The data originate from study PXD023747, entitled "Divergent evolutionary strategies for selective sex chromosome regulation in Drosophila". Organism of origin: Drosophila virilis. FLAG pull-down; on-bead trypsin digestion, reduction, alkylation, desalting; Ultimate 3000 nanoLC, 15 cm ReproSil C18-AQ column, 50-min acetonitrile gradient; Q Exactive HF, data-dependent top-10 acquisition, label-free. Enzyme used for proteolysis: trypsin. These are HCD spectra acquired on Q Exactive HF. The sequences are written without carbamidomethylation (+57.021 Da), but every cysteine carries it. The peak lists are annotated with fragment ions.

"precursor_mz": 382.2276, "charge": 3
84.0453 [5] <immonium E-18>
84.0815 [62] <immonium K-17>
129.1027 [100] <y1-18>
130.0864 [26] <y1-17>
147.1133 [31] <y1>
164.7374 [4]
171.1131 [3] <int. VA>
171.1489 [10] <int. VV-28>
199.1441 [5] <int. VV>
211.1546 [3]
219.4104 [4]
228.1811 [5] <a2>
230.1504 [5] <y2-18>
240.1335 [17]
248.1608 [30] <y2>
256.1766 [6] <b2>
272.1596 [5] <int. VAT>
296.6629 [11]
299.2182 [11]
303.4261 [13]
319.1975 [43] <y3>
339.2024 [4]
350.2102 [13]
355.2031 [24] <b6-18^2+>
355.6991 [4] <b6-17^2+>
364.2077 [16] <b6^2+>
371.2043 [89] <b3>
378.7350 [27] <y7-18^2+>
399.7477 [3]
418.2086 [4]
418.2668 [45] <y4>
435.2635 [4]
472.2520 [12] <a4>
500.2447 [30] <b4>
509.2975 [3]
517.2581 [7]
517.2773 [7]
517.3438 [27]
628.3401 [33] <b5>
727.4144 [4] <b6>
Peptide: RVDEKVVATK, 0.99
Calculated monoisotopic mass: 1143.6612 Da; Intensity explained: 82%; Bond coverage: 8 of 9; Source protein: Exosome complex component RRP40 (Dvir\GJ22758, B4LVK2); Position in protein: 34-43; Observed mass: 1143.661 Da; Stretches of unproven order: R1-V2